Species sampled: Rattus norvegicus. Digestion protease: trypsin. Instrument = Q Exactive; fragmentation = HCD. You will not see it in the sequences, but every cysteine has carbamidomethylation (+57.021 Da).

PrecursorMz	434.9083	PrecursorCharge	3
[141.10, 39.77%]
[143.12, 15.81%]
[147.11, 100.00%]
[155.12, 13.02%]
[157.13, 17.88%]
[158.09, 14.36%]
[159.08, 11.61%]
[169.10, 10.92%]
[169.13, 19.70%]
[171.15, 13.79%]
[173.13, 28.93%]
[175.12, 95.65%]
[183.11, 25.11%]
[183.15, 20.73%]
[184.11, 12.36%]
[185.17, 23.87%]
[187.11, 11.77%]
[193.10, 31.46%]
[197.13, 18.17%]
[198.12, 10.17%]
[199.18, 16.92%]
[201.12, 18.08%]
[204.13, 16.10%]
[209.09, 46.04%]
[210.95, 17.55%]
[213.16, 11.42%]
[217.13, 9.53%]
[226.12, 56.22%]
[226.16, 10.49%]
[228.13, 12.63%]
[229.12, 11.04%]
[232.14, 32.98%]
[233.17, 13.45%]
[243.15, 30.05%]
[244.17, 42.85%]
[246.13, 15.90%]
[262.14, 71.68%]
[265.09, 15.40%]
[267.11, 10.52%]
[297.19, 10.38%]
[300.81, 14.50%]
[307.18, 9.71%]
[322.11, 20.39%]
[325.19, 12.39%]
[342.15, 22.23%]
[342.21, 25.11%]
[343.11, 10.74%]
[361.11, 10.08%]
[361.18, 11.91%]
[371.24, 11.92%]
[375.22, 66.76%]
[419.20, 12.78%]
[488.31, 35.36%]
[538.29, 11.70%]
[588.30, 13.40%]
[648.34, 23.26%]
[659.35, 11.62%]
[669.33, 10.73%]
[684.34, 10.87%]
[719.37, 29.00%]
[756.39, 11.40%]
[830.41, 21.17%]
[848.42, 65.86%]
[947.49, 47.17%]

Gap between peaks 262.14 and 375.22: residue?
The spacing comes out at 113.08. That corresponds to leucine or isoleucine (L/I), residue mass 113.08.

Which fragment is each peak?
147.11	y_1+
228.13	b_2+
262.14	y_2+
343.11	int(EAC-H2O)
361.11	int(EAC)
375.22	y_3+
488.31	y_4+
538.29	y_9++
648.34	y_5+
719.37	y_6+
830.41	y_7-H2O+
848.42	y_7+
947.49	y_8+

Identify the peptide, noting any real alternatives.
1) LNKVEACLLDK	almost certain

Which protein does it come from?
Gamma-interferon-inducible lysosomal thiol reductase (Ifi30, Q499T2), residues 123 to 133.

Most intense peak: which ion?
Peak at m/z 147.11, assigned y_1+: the last residue (K), charge 1+.

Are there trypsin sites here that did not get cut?
Yes, 1; the enzyme did not cut after K3.